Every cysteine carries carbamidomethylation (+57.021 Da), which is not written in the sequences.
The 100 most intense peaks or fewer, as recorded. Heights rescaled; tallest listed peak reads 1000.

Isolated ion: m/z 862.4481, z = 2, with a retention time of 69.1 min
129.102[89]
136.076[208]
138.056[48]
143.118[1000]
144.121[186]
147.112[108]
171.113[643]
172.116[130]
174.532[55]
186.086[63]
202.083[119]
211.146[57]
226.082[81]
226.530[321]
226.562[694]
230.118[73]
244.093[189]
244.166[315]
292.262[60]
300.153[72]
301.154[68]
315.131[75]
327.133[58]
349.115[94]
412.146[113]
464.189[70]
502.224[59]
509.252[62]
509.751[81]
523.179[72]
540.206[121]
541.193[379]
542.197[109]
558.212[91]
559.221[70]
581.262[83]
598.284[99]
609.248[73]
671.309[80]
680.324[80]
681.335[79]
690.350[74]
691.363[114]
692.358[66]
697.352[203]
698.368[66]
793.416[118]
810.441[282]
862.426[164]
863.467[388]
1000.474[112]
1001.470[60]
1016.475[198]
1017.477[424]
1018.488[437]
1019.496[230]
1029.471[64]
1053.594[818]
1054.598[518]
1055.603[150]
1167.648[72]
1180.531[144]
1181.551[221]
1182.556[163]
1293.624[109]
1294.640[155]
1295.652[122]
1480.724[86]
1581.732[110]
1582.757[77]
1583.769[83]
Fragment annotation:
- 147.112: y1 +K
- 244.166: y2 +P
- 1053.594: y10
- 186.086: b2 +QG
- 315.131: b3 +E
- 558.212: b5 +NE
- 671.309: b6 +I
- 1480.724: b14
- 129.102: y1-H2O
- 412.146: b4-NH3
- 540.206: b5-H2O
- 541.193: b5-NH3
- 598.284: int(PGLTDN)
- 542.197: b5-NH3+i
- 1054.598: y10+i
- 1055.603: y10+2i
Top candidate: QGENEIPGLTDNVLPK
How sure: high, 90%
Modifications: none
Elemental formula: C74H122N20O27
Error: +1.6 ppm
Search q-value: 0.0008
Residues whose order the peaks leave open: Q1-G2, N4-E5, P7-L14

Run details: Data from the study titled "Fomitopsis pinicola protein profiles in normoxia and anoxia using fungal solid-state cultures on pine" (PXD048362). The sample derives from Fomitopsis pinicola. The digesting enzyme was trypsin. Instrument for these spectra: Orbitrap Exploris 480.